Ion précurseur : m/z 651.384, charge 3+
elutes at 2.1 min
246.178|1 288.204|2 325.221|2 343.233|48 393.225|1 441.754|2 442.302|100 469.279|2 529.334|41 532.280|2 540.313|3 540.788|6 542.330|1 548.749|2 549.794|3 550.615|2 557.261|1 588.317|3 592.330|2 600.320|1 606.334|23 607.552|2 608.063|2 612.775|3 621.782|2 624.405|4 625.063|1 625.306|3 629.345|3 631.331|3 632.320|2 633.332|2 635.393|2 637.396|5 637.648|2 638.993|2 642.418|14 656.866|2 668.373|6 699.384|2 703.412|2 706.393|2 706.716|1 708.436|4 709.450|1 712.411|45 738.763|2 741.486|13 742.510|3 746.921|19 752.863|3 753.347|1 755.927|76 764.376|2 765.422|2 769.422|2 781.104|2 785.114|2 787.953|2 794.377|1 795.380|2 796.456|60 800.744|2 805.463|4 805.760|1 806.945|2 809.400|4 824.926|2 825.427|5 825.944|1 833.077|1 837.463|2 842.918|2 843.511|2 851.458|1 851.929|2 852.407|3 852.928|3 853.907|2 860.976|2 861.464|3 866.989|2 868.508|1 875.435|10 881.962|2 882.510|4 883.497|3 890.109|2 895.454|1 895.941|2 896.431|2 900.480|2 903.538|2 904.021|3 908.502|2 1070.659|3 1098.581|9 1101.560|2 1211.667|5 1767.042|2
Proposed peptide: LQNLAQTLSELVLSVPVK (confidence 99%)
Calculated mass: 1951.1354 Da
Explained intensity: 39%
Residues the ladder does not order: L1-L4, S9-E10, V17-K18
Explained peaks: 246.178: y2, 343.233: y3, 442.302: y4, 529.334: y5, 642.418: y6, 741.486: y7, 1070.659: y10, 469.279: b4, 540.313: b5, 668.373: b6, 769.422: b7, 882.510: b8, 1098.581: b10, 1211.667: b11, 325.221: y3-H2O, 624.405: y6-H2O

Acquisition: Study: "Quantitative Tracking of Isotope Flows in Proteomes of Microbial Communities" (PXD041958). The sample was digested using trypsin. Spectra from LTQ Orbitrap Velos, fragmentation method CID.